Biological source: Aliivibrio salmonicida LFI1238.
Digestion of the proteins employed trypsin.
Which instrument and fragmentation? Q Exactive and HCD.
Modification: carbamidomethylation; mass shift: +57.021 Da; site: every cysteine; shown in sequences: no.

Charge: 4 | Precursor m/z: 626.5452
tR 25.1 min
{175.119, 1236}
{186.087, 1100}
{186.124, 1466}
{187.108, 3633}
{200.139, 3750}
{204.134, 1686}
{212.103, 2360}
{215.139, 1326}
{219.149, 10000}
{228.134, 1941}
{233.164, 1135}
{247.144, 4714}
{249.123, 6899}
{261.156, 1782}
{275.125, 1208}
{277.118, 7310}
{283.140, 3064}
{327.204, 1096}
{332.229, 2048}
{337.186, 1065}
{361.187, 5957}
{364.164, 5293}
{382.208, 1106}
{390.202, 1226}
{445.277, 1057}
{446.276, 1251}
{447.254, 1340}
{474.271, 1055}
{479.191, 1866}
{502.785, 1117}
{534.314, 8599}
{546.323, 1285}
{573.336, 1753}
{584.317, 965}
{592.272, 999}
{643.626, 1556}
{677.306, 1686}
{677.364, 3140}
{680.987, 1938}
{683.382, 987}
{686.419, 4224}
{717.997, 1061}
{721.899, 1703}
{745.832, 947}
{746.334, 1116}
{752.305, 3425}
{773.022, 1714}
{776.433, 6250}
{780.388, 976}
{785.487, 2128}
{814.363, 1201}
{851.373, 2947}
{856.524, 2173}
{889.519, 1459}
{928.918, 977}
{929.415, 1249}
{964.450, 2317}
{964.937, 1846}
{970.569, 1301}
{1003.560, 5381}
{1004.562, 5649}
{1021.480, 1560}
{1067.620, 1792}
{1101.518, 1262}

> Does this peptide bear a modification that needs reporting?
No, none to report.

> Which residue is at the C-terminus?
Lysine, symbol K.

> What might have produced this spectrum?
* SVFELATQHHHDHLVCLDCGK - near certain

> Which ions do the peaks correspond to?
204.13 y2; 364.16 y3; 479.19 y4; 592.27 y5; 752.31 y6; 851.37 y7; 964.45 y8; 1101.52 y9; 677.31 y11 2+; 745.83 y12 2+; 814.36 y13 2+; 928.92 y15 2+; 680.99 y17 3+; 773.02 y19 3+; 187.11 b2; 186.12 y2-H2O; 390.20 int FEL; 746.33 y12 2+ isotope; 929.42 y15 2+ isotope

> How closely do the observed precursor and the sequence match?
We calculate m/z 626.5456, so the error is -0.6 ppm.

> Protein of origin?
Ferric uptake regulation protein (fur, B6EHL8), residues 78 to 98.

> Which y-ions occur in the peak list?
y2, y3, y4, y5, y6, y7, y8, y9, y11, y12, y13, y15, y17 and y19.